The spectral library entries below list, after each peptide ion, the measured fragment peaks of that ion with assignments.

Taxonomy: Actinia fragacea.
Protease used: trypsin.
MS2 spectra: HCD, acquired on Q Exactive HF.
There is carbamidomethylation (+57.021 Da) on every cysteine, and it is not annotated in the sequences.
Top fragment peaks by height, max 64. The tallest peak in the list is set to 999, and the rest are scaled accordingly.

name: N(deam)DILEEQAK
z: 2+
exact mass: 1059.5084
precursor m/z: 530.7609
[101.071:62] immonium Q;[102.055:106] immonium E;[110.071:67];[120.080:88];[129.102:248] y1-H2O;[130.049:48];[130.086:118] y1-NH3;[136.075:360];[143.117:133];[147.112:170] y1;
[158.044:52];[171.112:95];[173.127:42];[175.118:80];[185.055:59];[185.164:999];[187.143:62];[189.086:64];[197.128:71];[199.179:51];
[201.122:115] y2-NH3;[203.065:45] a2;[210.530:47];[213.159:479];[215.138:106];[218.149:57] y2;[229.117:91];[231.060:184] b2;[232.139:114];[233.091:67];
[240.133:57];[241.081:73];[242.148:55];[243.132:64];[251.101:55];[258.143:100];[259.091:122];[276.154:98];[279.096:41];[296.195:59];
[298.137:40];[299.169:58];[311.170:56];[316.148:55] a3;[344.144:79] b3;[358.158:46];[387.184:117];[405.195:71];[420.223:43];[459.204:44];
[475.248:91] y4;[516.227:61];[534.238:172];[586.280:56];[604.290:264] y5;[618.265:54];[633.304:167];[717.374:397] y6;[734.352:325];[829.425:75];
[830.453:86] y7;[847.436:715];[896.397:48] b8-H2O;[946.502:184]
END
Estimated confidence: near certain, 98%

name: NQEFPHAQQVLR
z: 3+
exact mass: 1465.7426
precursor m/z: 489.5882
[101.071:326] immonium Q;[102.055:372] immonium E;[104.053:348];[110.071:903] immonium H;[120.080:772] immonium F;[129.102:872];[130.086:290];[132.076:381];[133.043:363];[136.075:999];
[145.060:177];[147.112:610];[156.076:173];[159.091:183];[161.091:173];[169.133:166];[171.076:168];[171.112:289];[173.128:304];[175.118:701] y1;
[187.143:157];[189.086:305];[197.128:251];[199.180:309];[200.138:207];[201.123:860];[207.097:345];[215.138:448];[217.081:259];[226.081:243] b2-NH3;
[228.133:218];[235.118:430];[251.102:326];[258.144:269];[260.196:169];[262.151:424];[276.100:160];[284.195:309];[288.201:222] y2;[290.170:171];
[296.087:167];[305.091:226];[314.205:192];[353.217:172];[371.227:177];[375.233:204];[376.182:207];[376.685:234];[426.244:823] y7 2+;[431.236:176];
[472.275:167];[474.770:993] y8 2+;[515.329:189] y4;[548.303:172] y9 2+;[561.320:325];[622.317:172];[636.293:166];[643.386:390] y5;[714.422:733] y6;[751.356:186];
[752.362:215];[806.426:160];[851.478:264] y7;[948.535:194] y8
END
Estimated confidence: near certain, 99%